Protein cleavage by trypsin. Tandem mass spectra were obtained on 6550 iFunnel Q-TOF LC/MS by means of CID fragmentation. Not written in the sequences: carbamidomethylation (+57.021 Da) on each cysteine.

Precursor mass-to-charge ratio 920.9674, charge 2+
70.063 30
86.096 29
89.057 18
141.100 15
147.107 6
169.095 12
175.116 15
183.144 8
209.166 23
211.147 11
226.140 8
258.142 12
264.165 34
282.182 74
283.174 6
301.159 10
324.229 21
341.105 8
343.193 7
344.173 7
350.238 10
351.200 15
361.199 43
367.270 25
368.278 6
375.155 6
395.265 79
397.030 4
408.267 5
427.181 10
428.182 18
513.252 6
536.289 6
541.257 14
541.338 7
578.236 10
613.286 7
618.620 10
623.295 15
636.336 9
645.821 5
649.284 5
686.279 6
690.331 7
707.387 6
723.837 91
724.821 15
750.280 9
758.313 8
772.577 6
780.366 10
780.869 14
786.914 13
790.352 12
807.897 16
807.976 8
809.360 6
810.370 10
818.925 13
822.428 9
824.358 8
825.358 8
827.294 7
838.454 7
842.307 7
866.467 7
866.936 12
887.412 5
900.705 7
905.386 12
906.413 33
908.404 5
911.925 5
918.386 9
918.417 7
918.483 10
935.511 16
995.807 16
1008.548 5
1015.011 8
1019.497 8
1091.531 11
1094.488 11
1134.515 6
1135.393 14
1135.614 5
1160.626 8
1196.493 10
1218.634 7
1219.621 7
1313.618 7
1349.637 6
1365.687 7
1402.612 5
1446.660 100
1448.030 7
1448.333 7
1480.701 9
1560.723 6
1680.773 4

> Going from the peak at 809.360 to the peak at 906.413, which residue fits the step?
They sit 97.053 apart, and that matches proline (P) (residue mass 97.053).

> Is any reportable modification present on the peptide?
No, none.

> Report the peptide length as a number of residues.
The peptide has 16 residues.

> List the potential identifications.
APILPTNDLPADFDWR [very strong, 99%]

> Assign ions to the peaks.
  175.116 y1
  361.199 y2
  623.295 y4
  809.360 y6
  906.413 y7
  1019.497 y8
  1134.515 y9
  1349.637 y11
  1446.660 y12
  723.837 y12++
  780.366 y13++
  169.095 b2
  282.182 b3
  395.265 b4
  822.428 b8
  935.511 b9
  1218.634 b12
  1365.687 b13
  344.173 y2-NH3
  918.483 b9-NH3
  141.100 a2
  367.270 a4
  324.229 PIL internal
  541.257 PTNDL internal
  70.063 P immonium
  86.096 L/I immonium
  780.869 y13++ 13C

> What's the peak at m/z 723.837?
Peak at m/z 723.837, assigned y12++: the last 12 residues (PTNDLPADFDWR), charge 2+.